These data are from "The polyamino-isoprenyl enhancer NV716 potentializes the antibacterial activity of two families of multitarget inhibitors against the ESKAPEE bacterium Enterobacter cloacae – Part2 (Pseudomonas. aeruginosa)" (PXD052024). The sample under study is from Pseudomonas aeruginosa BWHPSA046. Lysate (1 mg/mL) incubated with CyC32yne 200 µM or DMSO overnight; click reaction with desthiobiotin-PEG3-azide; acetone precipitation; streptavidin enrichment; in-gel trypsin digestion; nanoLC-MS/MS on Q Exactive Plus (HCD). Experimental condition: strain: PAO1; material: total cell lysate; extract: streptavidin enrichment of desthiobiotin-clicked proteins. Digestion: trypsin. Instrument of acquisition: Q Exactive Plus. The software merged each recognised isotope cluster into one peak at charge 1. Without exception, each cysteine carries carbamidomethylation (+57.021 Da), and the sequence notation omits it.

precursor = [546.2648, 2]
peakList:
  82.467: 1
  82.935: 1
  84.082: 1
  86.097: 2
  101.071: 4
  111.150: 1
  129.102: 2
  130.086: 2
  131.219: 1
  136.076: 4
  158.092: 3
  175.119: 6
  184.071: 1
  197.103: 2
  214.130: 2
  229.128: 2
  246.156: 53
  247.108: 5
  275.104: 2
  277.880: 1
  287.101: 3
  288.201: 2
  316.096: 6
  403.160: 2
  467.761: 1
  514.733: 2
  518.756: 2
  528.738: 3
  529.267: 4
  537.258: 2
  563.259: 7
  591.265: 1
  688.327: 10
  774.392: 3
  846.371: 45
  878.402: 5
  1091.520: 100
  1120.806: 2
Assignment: GRGYEPADAR
Probability correct: 90%
Other contenders: none
Error: -0.5 ppm
Explained intensity: 79%
Bond coverage: 4 of 9
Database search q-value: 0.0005
Protein: DNA-directed RNA polymerase subunit alpha (rpoA, O52760)
Organism: Pseudomonas aeruginosa
Precursor neutral mass: 1090.515 Da
Ion assignments:
y1	175.12
y2	246.16
y5	529.27
y8	878.40
b2	214.13
b5	563.26
b8	846.37
y1-NH3	158.09
y2-NH3	229.13
b2-NH3	197.10
prec-H2O^2	537.26
prec	1091.52
Imm-Y	136.08